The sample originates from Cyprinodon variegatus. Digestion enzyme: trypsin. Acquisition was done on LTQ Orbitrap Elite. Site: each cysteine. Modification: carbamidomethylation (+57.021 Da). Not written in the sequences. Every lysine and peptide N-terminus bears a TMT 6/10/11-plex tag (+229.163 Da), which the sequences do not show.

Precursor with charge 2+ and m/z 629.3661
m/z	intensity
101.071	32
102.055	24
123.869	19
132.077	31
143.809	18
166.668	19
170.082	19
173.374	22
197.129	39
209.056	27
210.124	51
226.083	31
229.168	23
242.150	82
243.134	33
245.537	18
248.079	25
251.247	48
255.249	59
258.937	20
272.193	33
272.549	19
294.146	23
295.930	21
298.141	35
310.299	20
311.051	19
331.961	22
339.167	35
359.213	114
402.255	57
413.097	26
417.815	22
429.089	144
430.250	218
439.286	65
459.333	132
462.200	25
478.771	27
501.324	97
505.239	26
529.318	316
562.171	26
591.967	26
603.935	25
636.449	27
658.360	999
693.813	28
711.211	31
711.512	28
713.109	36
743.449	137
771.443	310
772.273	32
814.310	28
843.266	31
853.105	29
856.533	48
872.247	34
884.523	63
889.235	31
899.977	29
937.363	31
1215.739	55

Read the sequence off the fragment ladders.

Precursor m/z = 629.3661, charge = 2+, neutral mass = 1256.718 Da.

b fragments, read from the N-terminus, starting with one proton (1.007):
b1 359.213: +358.206 = E with the terminal +229.16
b2 430.250: +71.037 = A
b3 529.318: +99.068 = V
b4 658.360: +129.042 = E
b5 771.443: +113.083 = L/I
b6 884.523: +113.080 = L/I
From the final b ion to the full peptide (MH+, water subtracted): 355.19 = an unread stretch

Combined: EAVELL{355.19}. These steps give only the mass of each gap. L is written for L/I.

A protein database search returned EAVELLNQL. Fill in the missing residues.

Gap 355.19 -> NQL (355.186)
Calculated mass 1256.718 Da; observed 1256.718 Da.

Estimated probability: 95%
Annotation: 658.36 is b4, 529.32 is b3, 771.44 is b5, 430.25 is b2, 743.45 is a5, 359.21 is b1, 501.32 is a3, 242.15 is y2-H2O, 884.52 is b6, 402.26 is a2, 856.53 is a6, 243.13 is y2-NH3, 101.07 is Q immonium, 102.06 is E immonium